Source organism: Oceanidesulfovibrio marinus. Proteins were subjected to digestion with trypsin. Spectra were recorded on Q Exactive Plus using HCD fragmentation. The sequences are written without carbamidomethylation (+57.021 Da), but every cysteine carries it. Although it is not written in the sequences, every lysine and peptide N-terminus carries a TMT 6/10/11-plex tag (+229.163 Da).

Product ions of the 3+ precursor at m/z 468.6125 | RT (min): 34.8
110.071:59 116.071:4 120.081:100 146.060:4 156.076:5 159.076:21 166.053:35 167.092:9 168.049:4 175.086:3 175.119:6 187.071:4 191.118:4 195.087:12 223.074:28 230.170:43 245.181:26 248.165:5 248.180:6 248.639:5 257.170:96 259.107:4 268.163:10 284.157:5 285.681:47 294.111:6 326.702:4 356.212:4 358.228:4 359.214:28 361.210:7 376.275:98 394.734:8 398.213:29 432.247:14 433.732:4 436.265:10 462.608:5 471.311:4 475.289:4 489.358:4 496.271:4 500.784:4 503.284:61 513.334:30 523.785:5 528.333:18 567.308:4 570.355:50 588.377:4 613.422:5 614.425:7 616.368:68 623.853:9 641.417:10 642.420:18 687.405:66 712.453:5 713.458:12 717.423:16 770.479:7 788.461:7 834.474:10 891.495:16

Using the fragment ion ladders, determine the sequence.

Charge 3+ and m/z 468.6125 put the neutral mass of the precursor at 1402.816 Da.

y ladder as read from the C-terminus, with water plus a proton (19.018) as the base:
y1 376.275: +357.257 = K(+229.16)
y2 513.334: +137.059 = H
y3 570.355: +57.021 = G
y4 717.423: +147.068 = F
y5 788.461: +71.038 = A
Step from the last y ion to MH+: 615.36 = an unassigned stretch

Stepping through the b ions from the N-terminus, beginning from a proton (1.007):
b1 361.210: +360.203 = M with the terminal +229.16
b2 432.247: +71.037 = A
b3 503.284: +71.037 = A
b4 616.368: +113.084 = L/I
b5 687.405: +71.037 = A
b6 834.474: +147.069 = F
b7 891.495: +57.021 = G
How far from the last b ion to MH+ minus water? 494.32 = a gap that could be H + K(+229.16)

The sequence assigned to this spectrum is MAALAFGHK, and its computed mass is 1402.816 Da. These steps cannot tell L from I.

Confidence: almost certain
Interpreted peaks: 376.275: y1 +K, 513.334: y2 +H, 257.170: y2(2+), 570.355: y3 +G, 285.681: y3(2+), 717.423: y4 +F, 359.214: y4(2+), 788.461: y5 +A, 394.734: y5(2+), 361.210: b1 +M, 432.247: b2 +A, 503.284: b3 +A, 616.368: b4 +L, 687.405: b5 +A, 834.474: b6 +F, 891.495: b7 +G, 475.289: a3, 588.377: a4, 462.608: parent-H2O(3+), 167.092: int GH-CO, 195.087: int GH, 110.071: H immonium, 120.081: F immonium, 230.170: whole tag